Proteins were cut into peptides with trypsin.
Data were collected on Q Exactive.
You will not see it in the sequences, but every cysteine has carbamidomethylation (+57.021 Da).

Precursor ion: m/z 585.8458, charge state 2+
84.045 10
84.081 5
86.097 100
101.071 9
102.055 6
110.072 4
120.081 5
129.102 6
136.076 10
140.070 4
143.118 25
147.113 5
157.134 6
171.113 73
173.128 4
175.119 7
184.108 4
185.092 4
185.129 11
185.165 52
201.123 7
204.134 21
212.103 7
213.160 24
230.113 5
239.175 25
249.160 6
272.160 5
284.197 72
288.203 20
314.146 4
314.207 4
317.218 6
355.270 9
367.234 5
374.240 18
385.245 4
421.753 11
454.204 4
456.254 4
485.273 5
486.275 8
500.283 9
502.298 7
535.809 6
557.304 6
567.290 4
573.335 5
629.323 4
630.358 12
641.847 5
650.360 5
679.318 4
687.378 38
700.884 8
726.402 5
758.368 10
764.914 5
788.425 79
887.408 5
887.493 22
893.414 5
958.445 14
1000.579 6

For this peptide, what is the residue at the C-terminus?
That is lysine (K).

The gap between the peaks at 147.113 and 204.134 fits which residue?
The observed gap, 57.021, agrees with the residue mass of glycine (G), 57.021.

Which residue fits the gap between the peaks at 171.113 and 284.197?
Difference 113.084, in line with leucine or isoleucine (L/I) (residue mass 113.084).

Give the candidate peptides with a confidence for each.
VALVTGGAQGIGK, confident, 99%

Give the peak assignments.
imm(L/I) (86.097), y9 (788.425), b2 (171.113), b3 (284.197), internal-LV-CO (185.165), y8 (687.378), a2 (143.118), internal-LV (213.160), y10 (887.493), y2 (204.134), y4 (374.240), y7 (630.358), internal-AL (185.129), imm(Q-NH3) (84.045), imm(Q) (101.071), internal-VT (201.123), y5 (502.298), y1-H2O (129.102), y11 (1000.579), internal-AL-CO (157.134), y3 (317.218), imm(K-NH3) (84.081), y6 (573.335), y5-NH3 (485.273), y1 (147.113), internal-ALVT (385.245), internal-VT-CO (173.128), internal-GGAQ (314.146), internal-LVT (314.207)

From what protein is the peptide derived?
15-hydroxyprostaglandin dehydrogenase [NAD(+)] (hpgd, A0A8P4K058), residues 7 to 19.

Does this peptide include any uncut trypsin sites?
Zero.